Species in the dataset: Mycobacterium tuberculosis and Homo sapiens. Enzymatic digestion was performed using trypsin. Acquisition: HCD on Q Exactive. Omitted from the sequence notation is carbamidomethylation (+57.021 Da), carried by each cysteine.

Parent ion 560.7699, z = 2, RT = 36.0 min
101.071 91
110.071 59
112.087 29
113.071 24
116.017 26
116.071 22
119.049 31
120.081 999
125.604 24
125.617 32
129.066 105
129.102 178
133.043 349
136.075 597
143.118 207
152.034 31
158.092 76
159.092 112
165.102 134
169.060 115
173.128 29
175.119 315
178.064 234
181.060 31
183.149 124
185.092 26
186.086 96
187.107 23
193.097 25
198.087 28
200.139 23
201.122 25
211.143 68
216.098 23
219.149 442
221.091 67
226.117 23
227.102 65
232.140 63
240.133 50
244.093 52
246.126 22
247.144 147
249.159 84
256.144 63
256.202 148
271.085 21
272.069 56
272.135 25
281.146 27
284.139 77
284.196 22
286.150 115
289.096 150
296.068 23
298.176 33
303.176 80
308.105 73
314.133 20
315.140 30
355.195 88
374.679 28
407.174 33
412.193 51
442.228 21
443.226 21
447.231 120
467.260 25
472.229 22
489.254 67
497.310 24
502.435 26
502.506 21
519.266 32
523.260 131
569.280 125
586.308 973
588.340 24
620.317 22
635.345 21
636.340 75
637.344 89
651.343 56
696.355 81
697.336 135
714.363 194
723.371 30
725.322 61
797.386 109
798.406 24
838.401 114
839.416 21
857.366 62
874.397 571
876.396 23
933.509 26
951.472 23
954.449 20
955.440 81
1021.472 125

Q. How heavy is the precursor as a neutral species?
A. It comes to 1119.525 Da, via (m/z − 1.00728) × 2.

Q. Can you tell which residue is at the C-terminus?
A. R, arginine.

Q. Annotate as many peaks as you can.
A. 175.119 y1 +R, 303.176 y2 +Q, 489.254 y3 +W, 586.308 y4 +P, 714.363 y5 +Q, 874.397 y6 +C, 1021.472 y7 +F, 247.144 b2 +VF, 407.174 b3 +C, 158.092 y1-NH3, 286.150 y2-NH3, 472.229 y3-NH3, 569.280 y4-NH3, 697.336 y5-NH3, 857.366 y6-NH3, 219.149 a2, 226.117 internal QP, 256.144 internal PW-CO, 284.139 internal PW, 289.096 internal CQ, 308.105 internal FC, 101.071 immonium Q, 112.087 immonium R-NH3, 120.081 immonium F, 133.043 immonium C(cam), 159.092 immonium W

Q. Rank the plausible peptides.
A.
  VFCQPWQR | firm